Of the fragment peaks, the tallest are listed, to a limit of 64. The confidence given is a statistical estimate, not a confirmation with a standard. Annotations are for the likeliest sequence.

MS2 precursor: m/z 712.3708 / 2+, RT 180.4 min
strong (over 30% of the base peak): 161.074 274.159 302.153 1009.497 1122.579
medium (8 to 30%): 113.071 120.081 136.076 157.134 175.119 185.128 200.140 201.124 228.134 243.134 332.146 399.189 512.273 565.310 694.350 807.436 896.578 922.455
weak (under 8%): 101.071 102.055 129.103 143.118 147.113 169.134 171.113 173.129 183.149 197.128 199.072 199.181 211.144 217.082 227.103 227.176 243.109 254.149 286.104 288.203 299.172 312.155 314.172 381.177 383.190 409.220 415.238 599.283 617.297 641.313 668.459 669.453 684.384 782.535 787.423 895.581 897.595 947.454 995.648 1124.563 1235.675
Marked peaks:
y1 +R	175.119
y3 +AY	409.220
y5 +GV	565.310
y6 +E	694.350
y7 +L	807.436
y9 +SD	1009.497
y10 +L	1122.579
y11 +I	1235.675
b2 +[Carbamidomethyl]-MI	302.153
b3 +L	415.238
b5 +SD	617.297
b5-H2O	599.283
a1	161.074
a2	274.159
internal VA-CO	143.118
internal VA	171.113
internal LS-CO	173.129
internal IL-CO	199.181
internal LS	201.124
internal IL	227.176
internal GVA	228.134
internal LE	243.134
immonium E	102.055
immonium Y	136.076
Top candidate: [Carbamidomethyl]-MILSDLEGVAYR
ID confidence: likely, 75%
Other contenders: M[Carbamidomethyl]ILSDLEGVAYR [unlikely, 10%]
These differ only in where the modification sits.

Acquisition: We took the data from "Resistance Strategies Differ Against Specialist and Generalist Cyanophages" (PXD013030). Experimental condition: organism: Synechococcus; treatment: cyanophage infection. The peptides come from proteins digested with trypsin. The instrument was Q Exactive, and the fragmentation method was HCD.